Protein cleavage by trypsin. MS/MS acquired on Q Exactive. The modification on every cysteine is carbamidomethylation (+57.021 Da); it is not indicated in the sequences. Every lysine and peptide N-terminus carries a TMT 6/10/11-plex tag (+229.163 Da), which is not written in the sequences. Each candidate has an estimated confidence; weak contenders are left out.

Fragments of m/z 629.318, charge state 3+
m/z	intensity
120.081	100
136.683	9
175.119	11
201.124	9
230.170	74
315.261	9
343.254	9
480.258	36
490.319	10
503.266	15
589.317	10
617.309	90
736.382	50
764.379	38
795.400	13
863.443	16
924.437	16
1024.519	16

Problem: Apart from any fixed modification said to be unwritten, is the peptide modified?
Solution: No modifications to list.

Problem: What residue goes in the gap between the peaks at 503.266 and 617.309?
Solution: The observed gap, 114.043, agrees with the residue mass of asparagine (N), 114.043.

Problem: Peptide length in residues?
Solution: Residue count: 15.

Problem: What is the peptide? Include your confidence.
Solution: GSENFVVESLDASFR 99%

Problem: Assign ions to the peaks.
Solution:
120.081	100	imm F
136.683	9	?
175.119	11	y1
201.124	9	internal SL
230.170	74	cleaved tag
315.261	9	?
343.254	9	?
480.258	36	y4
490.319	10	?
503.266	15	b3
589.317	10	a4
617.309	90	b4
736.382	50	a5
764.379	38	b5
795.400	13	y7
863.443	16	b6
924.437	16	y8
1024.519	16	?

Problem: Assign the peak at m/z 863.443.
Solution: The ion b6 accounts for m/z 863.443: the first 6 residues (GSENFV), charge 1+.

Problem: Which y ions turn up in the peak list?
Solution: y1, y4, y7 and y8.

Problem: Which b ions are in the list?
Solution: b3, b4, b5 and b6.